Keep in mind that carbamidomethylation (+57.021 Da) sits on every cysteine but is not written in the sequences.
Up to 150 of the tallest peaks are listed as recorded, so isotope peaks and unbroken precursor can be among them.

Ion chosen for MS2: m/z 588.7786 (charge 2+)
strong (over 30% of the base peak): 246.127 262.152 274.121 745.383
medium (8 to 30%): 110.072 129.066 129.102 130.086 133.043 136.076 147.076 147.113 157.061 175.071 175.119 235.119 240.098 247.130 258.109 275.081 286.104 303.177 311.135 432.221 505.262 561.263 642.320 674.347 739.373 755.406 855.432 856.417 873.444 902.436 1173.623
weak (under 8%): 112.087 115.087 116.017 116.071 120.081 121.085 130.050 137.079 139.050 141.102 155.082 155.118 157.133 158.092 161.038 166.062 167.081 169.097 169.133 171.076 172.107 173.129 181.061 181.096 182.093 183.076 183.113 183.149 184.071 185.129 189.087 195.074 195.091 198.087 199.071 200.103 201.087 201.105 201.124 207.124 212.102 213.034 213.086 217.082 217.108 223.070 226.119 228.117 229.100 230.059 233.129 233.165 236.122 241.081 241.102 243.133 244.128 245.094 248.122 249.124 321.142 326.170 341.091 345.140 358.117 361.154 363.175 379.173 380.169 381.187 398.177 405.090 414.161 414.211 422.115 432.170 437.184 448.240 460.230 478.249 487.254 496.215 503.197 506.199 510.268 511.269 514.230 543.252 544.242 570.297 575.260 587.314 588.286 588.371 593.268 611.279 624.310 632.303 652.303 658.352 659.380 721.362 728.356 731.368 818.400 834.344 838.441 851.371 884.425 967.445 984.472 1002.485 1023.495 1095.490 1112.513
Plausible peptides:
#1 SSEQALEEQR (high)
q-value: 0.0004 | Order not fixed by the main ion series: none
Explained peaks: 175.12 -> y1 | 303.18 -> y2 | 432.22 -> y3 | 561.26 -> y4 | 674.35 -> y5 | 745.38 -> y6 | 873.44 -> y7 | 1002.49 -> y8 | 175.07 -> b2 | 432.17 -> b4 | 158.09 -> y1-NH3 | 414.21 -> y3-H2O | 543.25 -> y4-H2O | 544.24 -> y4-NH3 | 728.36 -> y6-NH3 | 855.43 -> y7-H2O | 856.42 -> y7-NH3 | 984.47 -> y8-H2O | 157.06 -> b2-H2O | 286.10 -> b3-H2O | 414.16 -> b4-H2O | 147.08 -> a2 | 345.14 -> internal-SEQ | 112.09 -> immonium R-NH3

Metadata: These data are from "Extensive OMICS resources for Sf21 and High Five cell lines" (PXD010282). Species listed for the study: Spodoptera frugiperda and Trichoplusia ni. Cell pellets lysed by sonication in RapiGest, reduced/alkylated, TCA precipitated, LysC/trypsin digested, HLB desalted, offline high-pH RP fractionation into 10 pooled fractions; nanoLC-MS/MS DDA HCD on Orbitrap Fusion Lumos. Recorded for this sample: strain: Sf21; material: cells; extract: tryptic peptides, high pH reversed-phase prefractionated; method: MaxQuant Andromeda peak list, HCD FTMS. The protein sample was treated with trypsin for digestion. Processing: isotope clusters collapsed and converted to charge 1; other peaks left as measured.